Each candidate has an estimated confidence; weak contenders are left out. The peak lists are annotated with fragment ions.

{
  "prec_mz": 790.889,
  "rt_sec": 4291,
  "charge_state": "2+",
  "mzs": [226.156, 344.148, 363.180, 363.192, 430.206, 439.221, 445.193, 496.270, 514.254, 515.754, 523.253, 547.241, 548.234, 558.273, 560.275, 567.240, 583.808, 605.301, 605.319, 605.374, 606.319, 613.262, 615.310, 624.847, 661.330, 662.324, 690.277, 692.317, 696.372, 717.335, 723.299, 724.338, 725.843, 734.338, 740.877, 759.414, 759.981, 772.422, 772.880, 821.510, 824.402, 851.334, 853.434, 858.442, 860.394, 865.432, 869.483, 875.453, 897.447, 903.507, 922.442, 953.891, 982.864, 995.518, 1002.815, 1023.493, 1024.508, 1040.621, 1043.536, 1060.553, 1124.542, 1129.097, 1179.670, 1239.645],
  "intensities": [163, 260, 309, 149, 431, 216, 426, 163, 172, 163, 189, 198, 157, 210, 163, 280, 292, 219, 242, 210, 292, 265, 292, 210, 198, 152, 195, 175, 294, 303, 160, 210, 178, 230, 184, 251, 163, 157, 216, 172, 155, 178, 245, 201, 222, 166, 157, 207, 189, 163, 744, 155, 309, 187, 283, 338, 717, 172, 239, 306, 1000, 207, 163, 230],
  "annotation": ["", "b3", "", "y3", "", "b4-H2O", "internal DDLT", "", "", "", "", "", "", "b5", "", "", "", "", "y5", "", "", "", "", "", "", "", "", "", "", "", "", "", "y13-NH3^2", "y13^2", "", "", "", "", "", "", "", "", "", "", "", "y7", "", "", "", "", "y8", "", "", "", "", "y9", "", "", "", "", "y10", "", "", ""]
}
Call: IDDLTTGLM[Oxidation]ELSEK (99%)
Chemical formula: C66H113N15O27S | Protein: Hemoglobin, alpha embryonic 5 (LOC116044345, A0A8D0D5R6) | Position in protein: 75-88 | Measured neutral mass: 1579.763 Da | Residues whose order the peaks leave open: L8-M9, E10-L11, S12-K14

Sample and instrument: Digest: trypsin. For these measurements the instrument was timsTOF Pro.